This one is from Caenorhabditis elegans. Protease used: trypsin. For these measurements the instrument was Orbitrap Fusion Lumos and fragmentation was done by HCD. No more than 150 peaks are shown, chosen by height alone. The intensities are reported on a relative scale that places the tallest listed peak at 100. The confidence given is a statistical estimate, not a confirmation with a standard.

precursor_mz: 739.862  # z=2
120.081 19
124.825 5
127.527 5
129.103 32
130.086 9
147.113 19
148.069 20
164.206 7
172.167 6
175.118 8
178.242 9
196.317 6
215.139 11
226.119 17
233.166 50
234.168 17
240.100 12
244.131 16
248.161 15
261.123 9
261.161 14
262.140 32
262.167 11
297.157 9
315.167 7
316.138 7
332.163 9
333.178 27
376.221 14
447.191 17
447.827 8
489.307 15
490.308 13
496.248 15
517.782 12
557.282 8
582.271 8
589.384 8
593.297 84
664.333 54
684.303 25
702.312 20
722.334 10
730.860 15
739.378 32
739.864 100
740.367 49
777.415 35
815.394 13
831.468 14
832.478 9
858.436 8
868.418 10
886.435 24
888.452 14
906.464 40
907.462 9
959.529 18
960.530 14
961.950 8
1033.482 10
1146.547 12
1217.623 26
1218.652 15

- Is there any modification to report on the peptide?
  Yes, list cyclisation to pyroglutamate on the N-terminus.

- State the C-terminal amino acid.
  K, lysine.

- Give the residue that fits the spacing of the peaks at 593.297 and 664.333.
  The spacing comes out at 71.036. That corresponds to alanine (A), residue mass 71.037.

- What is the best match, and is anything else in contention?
  [Gln->pyro-Glu]-QFADKELAPYADK, 99%

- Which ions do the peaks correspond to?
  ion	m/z
Imm-F	120.081
y1-H2O	129.103
y1-NH3	130.086
y1	147.113
y2-H2O	244.131
PY internal	261.123
y2	262.140
y3-H2O	315.167
APY internal	332.163
y3	333.178
PYAD internal	447.191
y4	496.248
y9++	517.782
y5	593.297
y6	664.333
b6-H2O	684.303
b6	702.312
parent-H2O++	730.860
parent++	739.864
parent++ 13C	740.367
y7	777.415
b7	815.394
a8	858.436
b8-H2O	868.418
b8	886.435
y8-H2O	888.452
y8	906.464
y8 13C	907.462
b10	1146.547

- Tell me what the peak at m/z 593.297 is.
  Assignment for m/z 593.297: y5, i.e. the last 5 residues (PYADK), charge 1+.

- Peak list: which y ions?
  y1, y2, y3, y4, y5, y6, y7, y8 and y9.

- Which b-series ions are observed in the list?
  b6, b7, b8 and b10.